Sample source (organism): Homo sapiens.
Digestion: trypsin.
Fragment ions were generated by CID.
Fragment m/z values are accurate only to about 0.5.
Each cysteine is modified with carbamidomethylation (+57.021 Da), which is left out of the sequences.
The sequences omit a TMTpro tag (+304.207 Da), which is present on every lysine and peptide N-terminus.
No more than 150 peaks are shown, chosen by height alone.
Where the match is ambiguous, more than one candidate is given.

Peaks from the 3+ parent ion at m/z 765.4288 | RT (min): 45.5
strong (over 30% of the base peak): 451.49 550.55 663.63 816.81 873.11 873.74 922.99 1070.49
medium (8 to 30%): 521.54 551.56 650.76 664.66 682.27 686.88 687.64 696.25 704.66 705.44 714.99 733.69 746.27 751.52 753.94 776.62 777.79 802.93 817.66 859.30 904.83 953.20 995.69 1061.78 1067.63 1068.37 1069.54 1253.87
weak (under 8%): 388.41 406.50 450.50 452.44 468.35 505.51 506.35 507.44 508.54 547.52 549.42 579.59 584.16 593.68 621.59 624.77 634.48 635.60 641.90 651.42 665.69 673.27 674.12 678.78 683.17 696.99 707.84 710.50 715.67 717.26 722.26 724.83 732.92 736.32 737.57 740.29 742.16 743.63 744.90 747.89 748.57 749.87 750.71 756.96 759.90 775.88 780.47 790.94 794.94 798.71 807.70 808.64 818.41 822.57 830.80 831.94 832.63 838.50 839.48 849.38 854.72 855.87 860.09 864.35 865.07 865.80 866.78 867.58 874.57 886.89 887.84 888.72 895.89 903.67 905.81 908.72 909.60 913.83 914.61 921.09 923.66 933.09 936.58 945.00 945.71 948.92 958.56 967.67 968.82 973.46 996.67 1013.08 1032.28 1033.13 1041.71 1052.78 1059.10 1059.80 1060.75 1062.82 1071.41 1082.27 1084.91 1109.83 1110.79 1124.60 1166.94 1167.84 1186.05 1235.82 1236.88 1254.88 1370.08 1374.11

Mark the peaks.
y1 +K = 451.49 | y2 +V = 550.55 | y3 +I = 663.63 | y4 +L = 776.62 | y5 +Q = 904.83 | y6^2 +H = 521.54 | y9^2 +NGS = 650.76 | y10^2 +E = 714.99 | b2 +TV = 505.51 | b3 +E = 634.48 | b6 +MTE = 995.69 | b9 +NGS = 1253.87 | b10^2 +H = 696.25 | b12^2 +QL = 816.81 | b13^2 +I = 873.11 | b10-18^2 = 686.88 | y1 iso1 = 452.44 | y2 iso1 = 551.56 | y3 iso1 = 664.66 | y4 iso1 = 777.79 | y5 iso1 = 905.81 | b6 iso1 = 996.67 | b9 iso1 = 1254.88

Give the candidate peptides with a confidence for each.
1. TVEMTENGSHQLIVK, probability 99%